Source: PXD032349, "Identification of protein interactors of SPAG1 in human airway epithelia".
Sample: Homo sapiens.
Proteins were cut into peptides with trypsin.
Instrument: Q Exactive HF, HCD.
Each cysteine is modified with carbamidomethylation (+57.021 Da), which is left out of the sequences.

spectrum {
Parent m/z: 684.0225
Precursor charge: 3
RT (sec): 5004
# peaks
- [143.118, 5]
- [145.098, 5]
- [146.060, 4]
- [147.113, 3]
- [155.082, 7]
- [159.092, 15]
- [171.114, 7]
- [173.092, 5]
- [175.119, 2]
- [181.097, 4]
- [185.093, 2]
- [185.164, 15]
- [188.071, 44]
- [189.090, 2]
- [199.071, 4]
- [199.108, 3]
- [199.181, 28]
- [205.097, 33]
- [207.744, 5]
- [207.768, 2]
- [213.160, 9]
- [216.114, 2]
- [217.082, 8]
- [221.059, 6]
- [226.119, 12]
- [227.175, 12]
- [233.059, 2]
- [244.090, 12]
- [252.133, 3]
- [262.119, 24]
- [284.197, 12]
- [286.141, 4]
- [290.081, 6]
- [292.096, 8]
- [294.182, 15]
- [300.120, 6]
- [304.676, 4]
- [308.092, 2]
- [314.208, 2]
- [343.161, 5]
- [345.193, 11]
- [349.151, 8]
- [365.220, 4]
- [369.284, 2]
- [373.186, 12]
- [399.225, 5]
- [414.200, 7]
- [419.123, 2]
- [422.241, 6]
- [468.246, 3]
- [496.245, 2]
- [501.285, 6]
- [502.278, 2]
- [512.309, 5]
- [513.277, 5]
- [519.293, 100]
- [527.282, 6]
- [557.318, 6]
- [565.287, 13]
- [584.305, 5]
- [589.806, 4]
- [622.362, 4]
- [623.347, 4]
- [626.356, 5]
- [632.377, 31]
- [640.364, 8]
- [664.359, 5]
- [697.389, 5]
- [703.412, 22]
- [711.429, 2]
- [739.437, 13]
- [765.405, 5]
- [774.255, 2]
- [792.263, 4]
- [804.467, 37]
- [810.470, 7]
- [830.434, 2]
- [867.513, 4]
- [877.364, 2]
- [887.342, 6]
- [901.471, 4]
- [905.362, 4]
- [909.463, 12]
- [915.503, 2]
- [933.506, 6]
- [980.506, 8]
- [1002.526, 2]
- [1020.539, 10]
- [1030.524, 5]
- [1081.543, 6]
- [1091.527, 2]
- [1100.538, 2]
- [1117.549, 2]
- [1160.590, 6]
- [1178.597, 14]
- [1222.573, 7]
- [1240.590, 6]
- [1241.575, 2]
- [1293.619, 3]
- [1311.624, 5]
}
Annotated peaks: 147.11 (y1 +K); 294.18 (y2 +F); 365.22 (y3 +A); 422.24 (y4 +G); 519.29 (y5 +P); 632.38 (y6 +L); 703.41 (y7 +A); 804.47 (y8 +T); 933.51 (y9 +E); 1020.54 (y10 +S); 1240.59 (y12 +GM[+31.9898]); 1311.62 (y13 +A); 227.18 (b2 +II); 284.20 (b3 +G); 512.31 (b5 +LD); 640.36 (b6 +Q); 739.44 (b7 +V); 810.47 (b8 +A); 1030.52 (b10 +GM[+31.9898]); 1117.55 (b11 +S); 915.50 (y9-18); 1002.53 (y10-18); 1222.57 (y12-18); 1293.62 (y13-18); 622.36 (b6-18); 623.35 (b6-17); 1100.54 (b11-17); 199.18 (a2); 143.12 (IG-28 internal); 145.10 (TA-28 internal); 155.08 (PG internal); 171.11 (IG internal); 173.09 (TA internal); 199.07 (SE-18 internal); 217.08 (SE internal); 221.06 (GM[+31.9898] internal); 226.12 (PGA internal); 286.14 (GLD internal); 290.08 (GM[+31.9898]S-18 internal); 292.10 (AGM[+31.9898] internal); 308.09 (GM[+31.9898]S internal); 343.16 (DQV internal); 373.19 (PGAF internal); 399.23 (IGLD internal); 414.20 (GLDQ internal)
What it could be:
* IIGLDQVAGM[+31.9898]SETALPGAFK, 0.85
* something unlisted, 0.15
Mods: dioxidation on M10
Calculated mass: 2049.0452 Da
Explained intensity: 56%
Bond coverage: 16 of 19
From protein: Myosin-9 (MYH9, P35579)
Protein positions: 618-637
Organism: Homo sapiens
Neutral mass: 2049.046 Da